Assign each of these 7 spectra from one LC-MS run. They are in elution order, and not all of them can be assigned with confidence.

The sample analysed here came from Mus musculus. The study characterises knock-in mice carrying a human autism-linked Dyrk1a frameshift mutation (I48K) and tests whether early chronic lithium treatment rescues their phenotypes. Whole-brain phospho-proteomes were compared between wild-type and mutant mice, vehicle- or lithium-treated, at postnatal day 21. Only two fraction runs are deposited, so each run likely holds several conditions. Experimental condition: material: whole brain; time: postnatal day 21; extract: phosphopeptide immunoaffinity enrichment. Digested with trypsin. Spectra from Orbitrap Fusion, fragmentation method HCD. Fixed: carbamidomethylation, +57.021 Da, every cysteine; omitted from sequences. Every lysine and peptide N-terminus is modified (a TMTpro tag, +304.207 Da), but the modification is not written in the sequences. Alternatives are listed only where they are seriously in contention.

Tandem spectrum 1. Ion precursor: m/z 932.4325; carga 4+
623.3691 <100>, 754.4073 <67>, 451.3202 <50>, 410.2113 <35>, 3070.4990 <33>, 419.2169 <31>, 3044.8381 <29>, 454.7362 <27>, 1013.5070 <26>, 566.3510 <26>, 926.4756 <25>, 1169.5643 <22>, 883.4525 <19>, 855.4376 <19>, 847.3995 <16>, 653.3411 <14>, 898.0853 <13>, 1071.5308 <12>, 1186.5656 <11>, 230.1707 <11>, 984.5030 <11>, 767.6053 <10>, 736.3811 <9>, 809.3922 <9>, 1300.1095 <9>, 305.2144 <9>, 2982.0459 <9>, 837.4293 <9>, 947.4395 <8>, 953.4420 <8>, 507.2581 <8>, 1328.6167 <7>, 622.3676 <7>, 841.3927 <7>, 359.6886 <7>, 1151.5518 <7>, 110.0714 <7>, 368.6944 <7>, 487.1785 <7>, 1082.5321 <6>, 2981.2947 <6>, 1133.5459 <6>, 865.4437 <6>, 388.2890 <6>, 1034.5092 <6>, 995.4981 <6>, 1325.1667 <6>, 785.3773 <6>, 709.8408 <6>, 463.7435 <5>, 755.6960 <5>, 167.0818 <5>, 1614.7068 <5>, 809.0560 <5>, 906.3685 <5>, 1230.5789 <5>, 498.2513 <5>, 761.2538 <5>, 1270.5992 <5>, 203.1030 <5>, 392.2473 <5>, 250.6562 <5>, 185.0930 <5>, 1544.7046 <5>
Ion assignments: {"110.0714": "Imm-H", "167.0818": "int(PS-H2O)", "185.0930": "int(PS)", "203.1030": "int(TT)", "305.2144": "tag ion", "392.2473": "b1", "451.3202": "y1", "566.3510": "y2", "623.3691": "y3", "653.3411": "b4", "736.3811": "b5-H2O", "754.4073": "y4", "837.4293": "b6-H2O", "841.3927": "y13 2+", "855.4376": "b6", "865.4437": "y5-H2O", "883.4525": "y5", "926.4756": "b7", "984.5030": "y6", "995.4981": "b8-H2O", "1013.5070": "b8", "1071.5308": "y7", "1082.5321": "b9-H2O", "1169.5643": "b10-H3PO4", "1186.5656": "y8", "1230.5789": "y21 2+", "1328.6167": "y10", "1544.7046": "y12"}
Proposed sequence: SSSSTTASSS[+79.9663]PSTVVHSAHSEAADSTEMGDK (confidence 75%) or SSSSTTASS[+79.9663]SPSTVVHSAHSEAADSTEMGDK (confidence 15%)
Same sequence; the site is what is uncertain.
Protein: MAP kinase-activating death domain protein (Madd, Q80U28)

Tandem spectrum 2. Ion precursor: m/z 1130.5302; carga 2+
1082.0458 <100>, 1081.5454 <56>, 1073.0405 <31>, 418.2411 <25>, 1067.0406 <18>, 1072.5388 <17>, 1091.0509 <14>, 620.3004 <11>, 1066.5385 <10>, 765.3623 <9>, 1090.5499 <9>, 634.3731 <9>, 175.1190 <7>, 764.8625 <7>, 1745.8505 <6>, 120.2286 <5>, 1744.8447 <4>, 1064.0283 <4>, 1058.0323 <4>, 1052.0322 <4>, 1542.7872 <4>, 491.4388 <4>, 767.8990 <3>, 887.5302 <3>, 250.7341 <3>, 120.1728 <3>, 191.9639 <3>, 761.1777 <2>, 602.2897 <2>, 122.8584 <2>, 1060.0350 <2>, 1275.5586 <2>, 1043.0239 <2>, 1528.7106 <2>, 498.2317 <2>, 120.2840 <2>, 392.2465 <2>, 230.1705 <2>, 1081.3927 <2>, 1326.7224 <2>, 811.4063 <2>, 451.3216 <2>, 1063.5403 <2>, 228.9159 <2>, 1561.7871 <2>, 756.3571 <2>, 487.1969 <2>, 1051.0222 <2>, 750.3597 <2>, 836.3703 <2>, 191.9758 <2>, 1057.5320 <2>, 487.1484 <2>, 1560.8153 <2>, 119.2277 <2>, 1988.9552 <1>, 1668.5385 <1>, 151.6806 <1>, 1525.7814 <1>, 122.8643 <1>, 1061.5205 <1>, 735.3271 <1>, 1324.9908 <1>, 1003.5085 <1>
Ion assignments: {"175.1190": "y1", "392.2465": "b1", "418.2411": "y4", "602.2897": "y6-H2O", "620.3004": "y6", "634.3731": "b3", "735.3271": "y7", "764.8625": "y14-H3PO4 2+", "765.3623": "y14-H3PO4 2+ isotope", "836.3703": "y8", "887.5302": "b5", "1081.5454": "prec-H3PO4 2+", "1082.0458": "prec-H3PO4 2+ isotope", "1275.5586": "y12-H3PO4", "1326.7224": "b9-H3PO4", "1528.7106": "y14-H3PO4", "1542.7872": "b11-H3PO4", "1744.8447": "b13-H3PO4", "1745.8505": "b13-H3PO4 isotope"}
Proposed sequence: SLEPRPWSS[+79.9663]TDSDGSVR (confidence 50%) or SLEPRPWS[+79.9663]STDSDGSVR (confidence 45%)
Same sequence; the site is what is uncertain.
Protein: R3H domain-containing protein 2 (R3hdm2, Q80TM6)

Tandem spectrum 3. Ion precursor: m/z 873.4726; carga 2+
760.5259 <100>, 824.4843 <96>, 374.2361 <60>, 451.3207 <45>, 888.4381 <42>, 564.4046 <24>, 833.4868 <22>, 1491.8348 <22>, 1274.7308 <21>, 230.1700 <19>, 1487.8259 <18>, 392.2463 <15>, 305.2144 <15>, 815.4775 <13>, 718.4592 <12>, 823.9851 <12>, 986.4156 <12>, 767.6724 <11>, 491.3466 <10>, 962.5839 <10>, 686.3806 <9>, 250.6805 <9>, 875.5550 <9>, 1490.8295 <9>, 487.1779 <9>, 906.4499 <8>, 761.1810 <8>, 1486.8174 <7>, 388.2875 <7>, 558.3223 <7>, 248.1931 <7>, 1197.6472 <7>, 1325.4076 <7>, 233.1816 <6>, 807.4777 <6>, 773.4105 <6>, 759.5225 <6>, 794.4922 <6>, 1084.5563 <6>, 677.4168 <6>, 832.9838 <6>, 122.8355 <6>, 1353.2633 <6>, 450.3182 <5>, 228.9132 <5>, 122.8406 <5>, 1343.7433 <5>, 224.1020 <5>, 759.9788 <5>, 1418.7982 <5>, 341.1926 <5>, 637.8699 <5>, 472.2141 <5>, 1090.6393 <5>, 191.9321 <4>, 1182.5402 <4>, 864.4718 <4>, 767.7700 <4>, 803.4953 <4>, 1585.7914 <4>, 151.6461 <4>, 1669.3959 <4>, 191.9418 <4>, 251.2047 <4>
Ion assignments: {"305.2144": "tag ion", "451.3207": "y1", "472.2141": "b1", "558.3223": "b3-H3PO4", "564.4046": "y2", "637.8699": "y9 2+", "686.3806": "b4-H3PO4", "760.5259": "y4", "773.4105": "b5-H3PO4", "824.4843": "prec-H3PO4 2+", "864.4718": "prec-H2O 2+", "875.5550": "y5", "888.4381": "b6-H3PO4", "962.5839": "y6", "986.4156": "b6", "1084.5563": "b8-H3PO4", "1090.6393": "y7", "1182.5402": "b8", "1197.6472": "b9-H3PO4", "1274.7308": "y9"}
Proposed sequence: S[+79.9663]PSQSDPVLK (confidence 99%)
PTMs: phosphorylation on S1; Precursor error: +2.8 ppm; Bonds covered: 7 of 9; Protein: Glyoxalase domain-containing protein 4 (Glod4, Q9CPV4)

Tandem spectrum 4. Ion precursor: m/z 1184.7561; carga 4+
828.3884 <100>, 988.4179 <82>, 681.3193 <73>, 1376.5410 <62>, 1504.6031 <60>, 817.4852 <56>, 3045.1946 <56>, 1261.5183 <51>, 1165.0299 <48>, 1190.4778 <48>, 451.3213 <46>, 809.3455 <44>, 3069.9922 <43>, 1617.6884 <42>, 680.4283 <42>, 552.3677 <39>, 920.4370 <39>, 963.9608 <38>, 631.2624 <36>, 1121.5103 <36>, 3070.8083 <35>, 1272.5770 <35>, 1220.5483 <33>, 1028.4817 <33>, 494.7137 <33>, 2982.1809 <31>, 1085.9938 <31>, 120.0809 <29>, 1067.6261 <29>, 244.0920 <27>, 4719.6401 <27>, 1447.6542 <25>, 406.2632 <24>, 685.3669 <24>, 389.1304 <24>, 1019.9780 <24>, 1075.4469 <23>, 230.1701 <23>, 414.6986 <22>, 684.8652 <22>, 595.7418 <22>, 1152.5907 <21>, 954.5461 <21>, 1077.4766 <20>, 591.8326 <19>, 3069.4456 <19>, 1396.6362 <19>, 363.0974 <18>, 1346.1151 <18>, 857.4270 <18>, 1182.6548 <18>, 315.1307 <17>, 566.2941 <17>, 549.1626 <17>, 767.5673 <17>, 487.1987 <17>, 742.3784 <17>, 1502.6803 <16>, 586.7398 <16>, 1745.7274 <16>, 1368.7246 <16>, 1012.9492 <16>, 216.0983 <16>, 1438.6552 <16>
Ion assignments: {"120.0809": "Imm-F", "216.0983": "int(SQ)", "244.0920": "int(DQ)", "315.1307": "int(ADQ)", "363.0974": "int(CSD)", "389.1304": "int(SDAD)", "406.2632": "b1", "451.3213": "y1", "552.3677": "y2", "566.2941": "b2", "591.8326": "y7 2+", "680.4283": "y3", "681.3193": "b3", "684.8652": "y9 2+", "685.3669": "y9 2+ isotope", "742.3784": "y10 2+", "817.4852": "y4", "828.3884": "b4", "857.4270": "y12 2+", "920.4370": "y14-H3PO4 2+", "954.5461": "y5", "963.9608": "y15-H3PO4 2+", "988.4179": "b5", "1012.9492": "y15 2+", "1028.4817": "y16-H3PO4 2+", "1067.6261": "y6", "1075.4469": "b6", "1077.4766": "y16 2+", "1085.9938": "y17-H3PO4 2+", "1121.5103": "y18-H3PO4 2+", "1165.0299": "y19-H3PO4 2+", "1182.6548": "y7", "1190.4778": "b7", "1261.5183": "b8", "1272.5770": "y21-H3PO4 2+", "1346.1151": "y22-H3PO4 2+", "1368.7246": "y9", "1376.5410": "b9", "1396.6362": "y23-H3PO4 2+", "1504.6031": "b10", "1617.6884": "b11", "1745.7274": "b12"}
Proposed sequence: TCDFCSDADQLQTTFSQSADESGS[+79.9663]TEDADDLHHQTK (confidence 85%) or TCDFCSDADQLQTTFSQSADES[+79.9663]GSTEDADDLHHQTK (confidence 5%)
Same sequence; the site is what is uncertain.
PTMs: phosphorylation on S24; Precursor error: -3.0 ppm; Bonds covered: 24 of 35; Protein: DmX-like protein 1 (Dmxl1, Q6PNC0)

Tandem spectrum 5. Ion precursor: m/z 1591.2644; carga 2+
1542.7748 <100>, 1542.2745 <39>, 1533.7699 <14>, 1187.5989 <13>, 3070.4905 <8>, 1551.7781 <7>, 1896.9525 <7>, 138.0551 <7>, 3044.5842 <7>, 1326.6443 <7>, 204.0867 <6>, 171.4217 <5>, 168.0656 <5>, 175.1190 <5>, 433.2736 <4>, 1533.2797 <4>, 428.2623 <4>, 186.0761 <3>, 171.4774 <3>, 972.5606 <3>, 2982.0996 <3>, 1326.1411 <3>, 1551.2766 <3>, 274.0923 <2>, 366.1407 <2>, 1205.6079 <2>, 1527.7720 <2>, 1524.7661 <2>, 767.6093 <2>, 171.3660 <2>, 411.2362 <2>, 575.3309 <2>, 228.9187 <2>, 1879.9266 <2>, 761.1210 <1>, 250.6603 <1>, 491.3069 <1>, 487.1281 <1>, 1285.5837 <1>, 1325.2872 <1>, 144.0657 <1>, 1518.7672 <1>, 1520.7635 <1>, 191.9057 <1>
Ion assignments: {"175.1190": "y1", "411.2362": "y4-NH3", "428.2623": "y4", "433.2736": "b1", "575.3309": "y5", "972.5606": "y9", "1187.5989": "b8-H3PO4", "1285.5837": "b8", "1326.1411": "y25-H3PO4 2+", "1326.6443": "y25-H3PO4 2+ isotope", "1542.2745": "prec-H3PO4 2+", "1542.7748": "prec-H3PO4 2+ isotope", "1879.9266": "y18-NH3", "1896.9525": "y18"}
Proposed sequence: QPS[+79.9663]RESTDGSINSYSSEGNLIFPGVR (confidence 30%) or QPSRES[+79.9663]TDGSINSYSSEGNLIFPGVR (confidence 25%) or something unlisted (confidence 45%)
Same sequence; the site is what is uncertain.

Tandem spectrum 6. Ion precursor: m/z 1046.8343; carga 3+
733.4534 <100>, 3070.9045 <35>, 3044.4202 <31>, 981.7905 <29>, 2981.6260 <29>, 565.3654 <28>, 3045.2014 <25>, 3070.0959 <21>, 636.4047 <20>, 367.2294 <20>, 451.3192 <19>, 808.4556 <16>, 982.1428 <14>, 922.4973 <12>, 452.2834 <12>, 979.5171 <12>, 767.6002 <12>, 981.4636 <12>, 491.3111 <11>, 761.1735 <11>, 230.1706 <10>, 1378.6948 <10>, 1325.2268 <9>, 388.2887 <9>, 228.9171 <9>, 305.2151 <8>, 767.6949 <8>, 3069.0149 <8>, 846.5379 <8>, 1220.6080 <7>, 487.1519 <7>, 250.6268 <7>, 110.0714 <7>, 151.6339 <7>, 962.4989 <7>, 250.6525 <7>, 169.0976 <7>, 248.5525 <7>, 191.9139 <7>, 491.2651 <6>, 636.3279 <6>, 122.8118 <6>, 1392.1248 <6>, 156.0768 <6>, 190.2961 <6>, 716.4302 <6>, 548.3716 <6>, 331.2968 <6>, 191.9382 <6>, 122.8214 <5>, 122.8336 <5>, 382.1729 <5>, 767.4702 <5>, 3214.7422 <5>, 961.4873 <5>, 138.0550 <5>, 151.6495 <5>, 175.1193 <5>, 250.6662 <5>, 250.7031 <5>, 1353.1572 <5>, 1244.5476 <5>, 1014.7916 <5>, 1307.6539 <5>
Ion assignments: {"305.2151": "tag ion", "367.2294": "y4 2+", "451.3192": "y1", "452.2834": "b1", "565.3654": "b2", "636.4047": "b3", "716.4302": "y4-NH3", "733.4534": "y4", "808.4556": "b5", "846.5379": "y5", "922.4973": "b6", "962.4989": "b7-NH3", "979.5171": "b7", "1307.6539": "b11", "1378.6948": "b12"}
Proposed sequence: FLAGDNGPGSSASS[+79.9663]DTEEDALPANK (confidence 40%) or FLAGDNGPGSSAS[+79.9663]SDTEEDALPANK (confidence 30%) or FLAGDNGPGSSASSDT[+79.9663]EEDALPANK (confidence 25%)
Same sequence; the site is what is uncertain.
Protein: Mesoderm induction early response protein 2 (Mier2, Q3U3N0)

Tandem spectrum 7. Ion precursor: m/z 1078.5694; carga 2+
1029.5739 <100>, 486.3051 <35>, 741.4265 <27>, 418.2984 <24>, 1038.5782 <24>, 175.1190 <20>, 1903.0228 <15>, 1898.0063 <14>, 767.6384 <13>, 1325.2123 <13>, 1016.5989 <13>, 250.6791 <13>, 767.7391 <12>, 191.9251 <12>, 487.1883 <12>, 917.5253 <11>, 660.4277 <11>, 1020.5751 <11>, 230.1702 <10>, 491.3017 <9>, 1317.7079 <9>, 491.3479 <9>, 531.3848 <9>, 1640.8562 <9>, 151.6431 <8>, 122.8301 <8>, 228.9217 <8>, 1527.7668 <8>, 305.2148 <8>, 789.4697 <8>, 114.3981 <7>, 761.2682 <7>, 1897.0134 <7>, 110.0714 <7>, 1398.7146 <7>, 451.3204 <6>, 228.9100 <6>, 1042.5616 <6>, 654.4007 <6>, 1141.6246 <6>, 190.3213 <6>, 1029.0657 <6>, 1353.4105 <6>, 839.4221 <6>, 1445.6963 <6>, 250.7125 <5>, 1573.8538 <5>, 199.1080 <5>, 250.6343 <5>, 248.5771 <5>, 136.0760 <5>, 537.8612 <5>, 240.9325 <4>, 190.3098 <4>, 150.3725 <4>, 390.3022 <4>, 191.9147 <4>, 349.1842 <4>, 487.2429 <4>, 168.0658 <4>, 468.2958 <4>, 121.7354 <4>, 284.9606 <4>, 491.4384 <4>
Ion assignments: {"175.1190": "y1", "199.1080": "int(PT)", "305.2148": "tag ion", "390.3022": "a1", "418.2984": "b1", "468.2958": "y4-H2O", "486.3051": "y4", "531.3848": "b2", "654.4007": "y6-H3PO4", "660.4277": "b3", "741.4265": "y7-H3PO4", "789.4697": "b4", "917.5253": "b6", "1016.5989": "b7", "1029.5739": "prec-H3PO4 2+", "1042.5616": "y10-H3PO4", "1141.6246": "y11-H3PO4", "1398.7146": "y14-H3PO4", "1527.7668": "y15-H3PO4", "1640.8562": "y16-H3PO4"}
Proposed sequence: LLEEGAVSVDSVS[+79.9663]PTLR (confidence 95%)
PTMs: phosphorylation on S13; Precursor error: +6.7 ppm; Bonds covered: 8 of 16; Protein: WD repeat and FYVE domain-containing protein 3 (Wdfy3, Q6VNB8)